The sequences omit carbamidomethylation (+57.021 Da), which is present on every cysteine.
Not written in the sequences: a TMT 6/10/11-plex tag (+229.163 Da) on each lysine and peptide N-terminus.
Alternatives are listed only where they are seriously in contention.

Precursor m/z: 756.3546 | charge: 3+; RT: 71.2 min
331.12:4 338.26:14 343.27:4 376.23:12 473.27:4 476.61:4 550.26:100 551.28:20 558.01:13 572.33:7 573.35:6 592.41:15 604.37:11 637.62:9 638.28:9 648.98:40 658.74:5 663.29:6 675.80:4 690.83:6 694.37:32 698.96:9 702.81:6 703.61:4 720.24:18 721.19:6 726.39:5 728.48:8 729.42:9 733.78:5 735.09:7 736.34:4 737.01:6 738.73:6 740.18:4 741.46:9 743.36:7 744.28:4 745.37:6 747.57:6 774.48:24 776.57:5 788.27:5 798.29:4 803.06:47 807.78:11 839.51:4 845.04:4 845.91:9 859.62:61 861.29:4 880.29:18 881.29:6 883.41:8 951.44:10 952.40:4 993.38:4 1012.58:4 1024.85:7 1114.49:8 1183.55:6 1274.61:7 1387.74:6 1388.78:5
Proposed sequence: ILGDCYYCICGLPDYR
Reliability: high
Not ruled out: none
Mods: only the fixed ones
Calculated mass: 2266.0424 Da
Intensity explained: 60%
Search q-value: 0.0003
Protein match: Adenylate cyclase type 3 (ADCY3, O60266)
Observed mass: 2266.042 Da
What each peak is:
y2+: 338.26
b1+: 343.27
y4+: 550.26
y4+ iso1: 551.28
b7++: 558.01
b8++: 637.62
y10++: 658.74
y5+: 663.29
b9++: 694.37
y6+: 720.24
y6+ iso1: 721.19
b10++: 774.48
b5+: 788.27
b11++: 803.06
b12++: 859.62
y7+: 880.29
y7+ iso1: 881.29
b6+: 951.44
b6+ iso1: 952.40
y8+: 993.38
b7+: 1114.49
b8+: 1274.61
b9+: 1387.74
b9+ iso1: 1388.78

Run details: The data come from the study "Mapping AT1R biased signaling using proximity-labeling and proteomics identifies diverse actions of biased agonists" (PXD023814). Organism of origin: Homo sapiens. Experimental condition: material: cells (streptavidin-enriched proximity-labeled proteins); genotype: doxycycline-inducible AT1R-APEX overexpression; extract: biotin-streptavidin enrichment; method: TMT multiplexed labeling, Orbitrap. Proteolytic enzyme: trypsin. Precursors were fragmented using CID. Fragment tolerance: 0.5 m/z.